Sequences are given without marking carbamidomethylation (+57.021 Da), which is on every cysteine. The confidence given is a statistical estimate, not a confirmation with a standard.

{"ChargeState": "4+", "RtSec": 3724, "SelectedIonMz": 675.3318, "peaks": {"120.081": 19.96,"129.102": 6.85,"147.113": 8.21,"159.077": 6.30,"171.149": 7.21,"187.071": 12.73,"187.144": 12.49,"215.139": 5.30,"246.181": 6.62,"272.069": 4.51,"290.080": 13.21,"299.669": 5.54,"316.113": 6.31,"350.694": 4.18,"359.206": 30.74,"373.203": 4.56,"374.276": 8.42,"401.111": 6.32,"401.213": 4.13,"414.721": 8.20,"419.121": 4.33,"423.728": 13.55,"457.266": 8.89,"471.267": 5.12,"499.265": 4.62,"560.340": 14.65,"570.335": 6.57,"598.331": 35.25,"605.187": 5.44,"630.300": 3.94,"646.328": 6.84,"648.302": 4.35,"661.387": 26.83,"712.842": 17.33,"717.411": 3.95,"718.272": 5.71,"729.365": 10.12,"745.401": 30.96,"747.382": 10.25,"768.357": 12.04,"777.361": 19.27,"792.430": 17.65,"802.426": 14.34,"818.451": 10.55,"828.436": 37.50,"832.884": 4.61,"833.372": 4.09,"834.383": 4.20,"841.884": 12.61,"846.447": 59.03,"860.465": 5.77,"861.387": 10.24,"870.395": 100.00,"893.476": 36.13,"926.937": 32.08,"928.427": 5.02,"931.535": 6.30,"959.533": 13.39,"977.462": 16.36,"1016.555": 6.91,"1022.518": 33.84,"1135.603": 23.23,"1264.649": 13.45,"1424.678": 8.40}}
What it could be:
1. VVRNEFTLGEECELETMTGEKVK | 99%
Molecular formula: C114H188N30O41S2; Calculated monoisotopic mass: 2697.2990 Da; Intensity explained: 86%; Bond coverage: 17 of 22; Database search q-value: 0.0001; Protein match: Fatty acid-binding protein, liver (Fabp1, P12710); Location: 58-80; Taxon: Mus musculus; Precursor neutral mass: 2697.298 Da; Order not fixed by the main ion series: V1-E5, G19-E20
Marked peaks: 147.113 y1 +K, 246.181 y2 +V, 374.276 y3 +K, 560.340 y5 +GE, 661.387 y6 +T, 792.430 y7 +M, 893.476 y8 +T, 1022.518 y9 +E, 1135.603 y10 +L, 1264.649 y11 +E, 1424.678 y12 +C, 712.842 y12^2, 777.361 y13^2 +E, 841.884 y14^2 +E, 870.395 y15^2 +G, 926.937 y16^2 +L, 977.462 y17^2 +T, 598.331 b5, 299.669 b5^2, 745.401 b6 +F, 373.203 b6^2, 846.447 b7 +T, 423.728 b7^2, 959.533 b8 +L, 1016.555 b9 +G, 129.102 y1-18, 768.357 y13-18^2, 832.884 y14-18^2, 833.372 y14-17^2, 861.387 y15-18^2, 828.436 b7-18, 414.721 b7-18^2, 471.267 b8-18^2, 171.149 a2, 570.335 a5, 818.451 a7, 931.535 a8, 159.077 internal-TG, 187.071 internal-GE, 187.144 internal-TL-28, 215.139 internal-TL, 272.069 internal-EC-18, 290.080 internal-EC, 316.113 internal-GEE, 401.111 internal-EEC-18, 419.121 internal-EEC, 499.265 internal-VRNE, 120.081 imm F

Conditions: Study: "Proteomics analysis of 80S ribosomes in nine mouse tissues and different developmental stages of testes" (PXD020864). Organism: Mus musculus. Sample conditions: material: liver; time: adult; extract: 80S ribosome (monosome) proteins. Protease for the digest: trypsin. Setup: Orbitrap Fusion Lumos, HCD.